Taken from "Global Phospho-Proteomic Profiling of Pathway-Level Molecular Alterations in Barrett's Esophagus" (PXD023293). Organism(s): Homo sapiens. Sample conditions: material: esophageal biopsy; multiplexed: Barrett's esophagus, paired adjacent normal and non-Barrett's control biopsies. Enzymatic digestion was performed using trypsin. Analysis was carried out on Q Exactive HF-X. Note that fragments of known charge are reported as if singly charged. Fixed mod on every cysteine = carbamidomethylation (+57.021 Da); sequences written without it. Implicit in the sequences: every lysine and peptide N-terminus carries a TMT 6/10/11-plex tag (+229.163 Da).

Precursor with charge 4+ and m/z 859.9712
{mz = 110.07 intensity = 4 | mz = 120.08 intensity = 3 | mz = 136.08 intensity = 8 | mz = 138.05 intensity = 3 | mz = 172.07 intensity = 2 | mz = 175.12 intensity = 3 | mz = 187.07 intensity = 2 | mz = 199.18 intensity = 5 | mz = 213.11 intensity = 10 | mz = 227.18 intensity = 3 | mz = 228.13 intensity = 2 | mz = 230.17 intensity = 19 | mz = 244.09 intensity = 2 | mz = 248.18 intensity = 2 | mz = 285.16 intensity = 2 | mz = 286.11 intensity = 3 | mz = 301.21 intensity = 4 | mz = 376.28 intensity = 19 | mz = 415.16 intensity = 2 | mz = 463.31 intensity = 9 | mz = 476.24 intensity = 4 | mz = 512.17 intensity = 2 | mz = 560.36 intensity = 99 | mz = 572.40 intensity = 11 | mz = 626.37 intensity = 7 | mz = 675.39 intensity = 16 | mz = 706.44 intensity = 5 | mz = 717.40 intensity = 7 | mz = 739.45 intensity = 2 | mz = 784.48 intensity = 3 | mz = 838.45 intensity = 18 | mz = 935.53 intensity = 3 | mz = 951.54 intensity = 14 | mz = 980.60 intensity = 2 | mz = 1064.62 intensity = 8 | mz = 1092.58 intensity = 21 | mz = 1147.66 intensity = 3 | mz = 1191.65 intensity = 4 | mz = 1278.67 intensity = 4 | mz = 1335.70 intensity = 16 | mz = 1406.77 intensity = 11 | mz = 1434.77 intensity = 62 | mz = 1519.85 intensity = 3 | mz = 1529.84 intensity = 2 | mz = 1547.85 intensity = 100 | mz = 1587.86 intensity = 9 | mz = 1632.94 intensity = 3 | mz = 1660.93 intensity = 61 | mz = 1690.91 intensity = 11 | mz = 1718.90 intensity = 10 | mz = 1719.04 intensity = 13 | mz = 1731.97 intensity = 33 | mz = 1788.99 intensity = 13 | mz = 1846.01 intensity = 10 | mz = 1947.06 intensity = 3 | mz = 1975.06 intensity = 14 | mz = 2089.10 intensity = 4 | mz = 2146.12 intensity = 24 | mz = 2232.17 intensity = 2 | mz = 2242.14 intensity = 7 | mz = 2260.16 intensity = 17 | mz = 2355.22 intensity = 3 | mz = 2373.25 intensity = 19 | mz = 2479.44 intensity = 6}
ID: MDSKGDVSGVLIAGGENGNIILYDPSK (0.99)
Modifications: only the fixed ones; Theoretical neutral mass: 3435.8528 Da; Precursor mass error: +0.8 ppm; Matched intensity: 84%; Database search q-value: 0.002; Organism: Homo sapiens; Order not shown by the fragments: M1-D2, S3-D6
Labelled peaks:
136.08  immonium Y
172.07  NG internal
187.07  GE internal
199.18  LI-CO internal
227.18  LI internal
228.13  NI internal
230.17  tag ion
244.09  EN internal
285.16  GNI internal
286.11  NGN internal
376.28  y1
415.16  ENGN internal
463.31  y2
476.24  b2
560.36  y3
675.39  y4
838.45  y5
951.54  y6
1064.62  y7
1092.58  b6
1191.65  b7
1278.67  b8
1335.70  b9
1406.77  a10
1434.77  b10
1519.85  a11
1529.84  b11-H2O
1547.85  b11
1632.94  a12
1660.93  b12
1731.97  b13
1788.99  b14
1846.01  b15
1947.06  a16
1975.06  b16
2089.10  b17
2146.12  b18
2232.17  a19
2242.14  b19-H2O
2260.16  b19
2355.22  b20-H2O
2373.25  b20